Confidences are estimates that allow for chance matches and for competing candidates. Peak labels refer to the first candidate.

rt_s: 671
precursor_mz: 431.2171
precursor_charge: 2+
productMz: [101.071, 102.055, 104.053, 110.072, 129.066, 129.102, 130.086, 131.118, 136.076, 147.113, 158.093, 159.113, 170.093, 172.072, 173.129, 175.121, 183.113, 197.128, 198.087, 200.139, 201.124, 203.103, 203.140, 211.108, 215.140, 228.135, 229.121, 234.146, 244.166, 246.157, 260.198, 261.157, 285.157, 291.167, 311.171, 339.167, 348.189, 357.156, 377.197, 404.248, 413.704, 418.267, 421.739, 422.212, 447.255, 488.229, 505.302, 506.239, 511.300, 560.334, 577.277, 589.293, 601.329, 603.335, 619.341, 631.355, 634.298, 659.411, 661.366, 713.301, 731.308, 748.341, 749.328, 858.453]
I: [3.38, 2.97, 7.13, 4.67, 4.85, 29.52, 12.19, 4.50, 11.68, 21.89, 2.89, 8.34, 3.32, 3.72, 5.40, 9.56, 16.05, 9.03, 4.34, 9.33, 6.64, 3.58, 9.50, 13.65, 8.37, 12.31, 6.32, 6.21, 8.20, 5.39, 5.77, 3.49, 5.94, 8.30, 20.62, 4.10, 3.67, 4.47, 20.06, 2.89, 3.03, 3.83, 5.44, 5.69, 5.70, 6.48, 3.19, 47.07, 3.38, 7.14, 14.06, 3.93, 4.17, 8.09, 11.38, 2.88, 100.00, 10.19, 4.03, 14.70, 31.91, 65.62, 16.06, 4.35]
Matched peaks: 634.298 = y6, 748.341 = y7, 506.239 = y4, 731.308 = y7-NH3, 377.197 = y3, 577.277 = y5, 211.108 = b2-NH3, 228.135 = b2, 175.121 = y1, 200.139 = a2, 104.053 = immonium M, 488.229 = y4-H2O, 285.157 = b3, 422.212 = precursor-H2O++, 246.157 = y2, 129.066 = GA internal, 339.167 = b4-NH3, 172.072 = NG internal, 101.071 = GA-CO internal, 102.055 = immonium E, 158.093 = y1-NH3
Best match: LNGAEMAR, 0.99
PTMs: none
Molecular formula: C34H60N12O12S
Theoretical neutral mass: 860.4174 Da
Precursor error: +2.6 ppm
Share of listed intensity explained: 52%
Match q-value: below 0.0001
Taxon: Cellulophaga lytica
Order not fixed by the main ion series: none
Probable co-eluting peptide: TTVIVGGSK, 2+, precursor 431.26. Ions: 147.113 = y1, 203.103 = b2, 234.146 = y2, 291.167 = y3, 348.189 = y4, 447.255 = y5, 659.411 = y7

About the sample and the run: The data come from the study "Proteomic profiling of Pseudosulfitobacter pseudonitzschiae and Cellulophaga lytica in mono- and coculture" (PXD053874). The study's record names Cellulophaga lytica and Pseudosulfitobacter pseudonitzschiae. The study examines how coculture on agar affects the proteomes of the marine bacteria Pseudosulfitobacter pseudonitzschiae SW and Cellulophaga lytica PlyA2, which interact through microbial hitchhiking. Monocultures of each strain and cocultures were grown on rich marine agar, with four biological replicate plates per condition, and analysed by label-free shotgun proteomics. Recorded for this sample: material: cells from agar colonies; medium: RMAR agar (1.2% agar). The protease here was trypsin. Data were collected with HCD fragmentation on Orbitrap Exploris 480.